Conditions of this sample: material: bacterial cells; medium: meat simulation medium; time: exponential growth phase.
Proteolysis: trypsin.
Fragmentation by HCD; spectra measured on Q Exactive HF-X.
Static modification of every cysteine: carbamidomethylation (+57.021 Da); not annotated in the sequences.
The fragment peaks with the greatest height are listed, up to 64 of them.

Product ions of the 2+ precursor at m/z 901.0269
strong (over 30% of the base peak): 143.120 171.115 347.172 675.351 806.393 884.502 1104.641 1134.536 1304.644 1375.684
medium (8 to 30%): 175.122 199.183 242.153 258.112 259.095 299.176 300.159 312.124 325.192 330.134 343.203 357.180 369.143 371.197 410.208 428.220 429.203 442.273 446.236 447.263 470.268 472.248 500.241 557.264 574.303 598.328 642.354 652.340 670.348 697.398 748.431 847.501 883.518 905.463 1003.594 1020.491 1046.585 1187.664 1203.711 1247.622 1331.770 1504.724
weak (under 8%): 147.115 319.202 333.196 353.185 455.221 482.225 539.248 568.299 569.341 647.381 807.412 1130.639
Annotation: 143.120 [a2], 147.115 [y1], 171.115 [b2], 258.112 [int. AEG], 299.176 [int. GLQ], 300.159 [b3], 319.202 [y3], 325.192 [int. IQT-H2O], 343.203 [int. IQT], 357.180 [b4], 371.197 [int. AEGL], 428.220 [int. EGLQ], 442.273 [a5], 447.263 [y4], 470.268 [b5], 598.328 [b6], 647.381 [y6], 697.398 [b7], 748.431 [y7], 847.501 [y8], 1003.594 [y10], 1104.641 [y11], 1203.711 [y12], 1331.770 [y13]
Call: VAEGLQVTGVVTSIQTAK, 0.90
Mods: none; Chemical formula: C78H137N21O27; Calculated monoisotopic mass: 1799.9993 Da; Precursor error: +22.2 ppm; Cleavages seen: 13 of 17; Protein match: Ribose-5-phosphate isomerase A (rpiA, A0A1D2L1I5); Protein positions: 40-57; Protein's organism: Brochothrix thermosphacta; Order not shown by the fragments: V1-A2, G9-V10, S13-I14, T16-A17